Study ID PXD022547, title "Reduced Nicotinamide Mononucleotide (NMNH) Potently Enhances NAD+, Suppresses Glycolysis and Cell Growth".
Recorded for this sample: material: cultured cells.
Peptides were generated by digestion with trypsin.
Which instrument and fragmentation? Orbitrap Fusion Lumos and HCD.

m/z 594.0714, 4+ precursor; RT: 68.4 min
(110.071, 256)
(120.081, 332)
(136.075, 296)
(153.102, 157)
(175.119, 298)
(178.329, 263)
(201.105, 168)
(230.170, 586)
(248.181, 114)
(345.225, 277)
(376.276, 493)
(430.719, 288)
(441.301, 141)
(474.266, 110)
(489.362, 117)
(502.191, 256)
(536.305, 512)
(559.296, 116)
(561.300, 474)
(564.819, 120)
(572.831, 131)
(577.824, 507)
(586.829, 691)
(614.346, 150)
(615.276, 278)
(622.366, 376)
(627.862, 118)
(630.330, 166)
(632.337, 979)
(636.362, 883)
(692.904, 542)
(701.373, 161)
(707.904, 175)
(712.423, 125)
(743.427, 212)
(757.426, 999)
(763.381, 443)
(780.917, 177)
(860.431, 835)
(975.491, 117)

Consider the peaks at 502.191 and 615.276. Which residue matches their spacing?
Spacing 113.085 -> leucine or isoleucine (L/I), residue mass 113.084.

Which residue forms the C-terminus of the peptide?
Arginine (R)

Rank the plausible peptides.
{"DRDDIVK[+229.1629]TVIEPMASEGLR": 0.99}

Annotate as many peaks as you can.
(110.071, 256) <unassigned>
(120.081, 332) <unassigned>
(136.075, 296) <unassigned>
(153.102, 157) <unassigned>
(175.119, 298) <y1>
(178.329, 263) <unassigned>
(201.105, 168) <unassigned>
(230.170, 586) <intact tag>
(248.181, 114) <unassigned>
(345.225, 277) <y3>
(376.276, 493) <unassigned>
(430.719, 288) <y8 2+>
(441.301, 141) <unassigned>
(474.266, 110) <y4>
(489.362, 117) <unassigned>
(502.191, 256) <b4>
(536.305, 512) <b7 2+>
(559.296, 116) <unassigned>
(561.300, 474) <y5>
(564.819, 120) <unassigned>
(572.831, 131) <unassigned>
(577.824, 507) <b8-H2O 2+>
(586.829, 691) <b8 2+>
(614.346, 150) <unassigned>
(615.276, 278) <b5>
(622.366, 376) <unassigned>
(627.862, 118) <unassigned>
(630.330, 166) <unassigned>
(632.337, 979) <y6>
(636.362, 883) <b9 2+>
(692.904, 542) <b10 2+>
(701.373, 161) <unassigned>
(707.904, 175) <unassigned>
(712.423, 125) <unassigned>
(743.427, 212) <unassigned>
(757.426, 999) <b11 2+>
(763.381, 443) <y7>
(780.917, 177) <unassigned>
(860.431, 835) <y8>
(975.491, 117) <unassigned>